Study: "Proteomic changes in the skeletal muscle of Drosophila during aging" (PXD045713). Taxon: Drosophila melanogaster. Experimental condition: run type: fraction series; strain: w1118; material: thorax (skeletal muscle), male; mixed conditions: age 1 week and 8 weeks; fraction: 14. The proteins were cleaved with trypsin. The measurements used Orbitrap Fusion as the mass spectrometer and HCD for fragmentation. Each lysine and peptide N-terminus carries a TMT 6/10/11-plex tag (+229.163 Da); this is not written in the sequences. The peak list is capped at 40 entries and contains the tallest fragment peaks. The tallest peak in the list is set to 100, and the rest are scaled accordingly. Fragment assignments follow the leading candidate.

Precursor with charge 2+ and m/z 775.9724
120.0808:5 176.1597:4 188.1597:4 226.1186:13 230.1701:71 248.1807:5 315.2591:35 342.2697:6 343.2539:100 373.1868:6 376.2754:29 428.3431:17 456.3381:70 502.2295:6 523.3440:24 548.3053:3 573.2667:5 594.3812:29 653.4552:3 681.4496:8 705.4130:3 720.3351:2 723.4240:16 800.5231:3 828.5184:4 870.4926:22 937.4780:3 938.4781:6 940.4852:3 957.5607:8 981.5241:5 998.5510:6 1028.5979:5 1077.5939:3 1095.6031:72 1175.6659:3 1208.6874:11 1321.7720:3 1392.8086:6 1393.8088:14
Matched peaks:
376.2754: y1+
523.3440: y2+
594.3812: y3+
723.4240: y4+
870.4926: y5+
998.5510: y6+
1095.6031: y7+
548.3053: y7++
1208.6874: y8+
343.2539: b1+
456.3381: b2+
681.4496: b4+
828.5184: b5+
957.5607: b6+
1028.5979: b7+
1175.6659: b8+
705.4130: y4-H2O+
981.5241: y6-NH3+
1077.5939: y7-H2O+
315.2591: a1+
428.3431: a2+
653.4552: a4+
800.5231: a5+
226.1186: internal-PQ
373.1868: internal-PQF
502.2295: internal-PQFE
573.2667: internal-PQFEA
720.3351: internal-PQFEAF
120.0808: Imm-F
230.1701: tag ion
ID: LLPQFEAFK (confidence 99%)
Chemical formula: C70[13C]8H121N13[15N]2O17 | Monoisotopic mass: 1549.9274 Da | Precursor error: +1.8 ppm | Bond coverage: 8 of 8 | Taxon: Drosophila melanogaster | Precursor neutral mass: 1549.930 Da | Order not fixed by the main ion series: none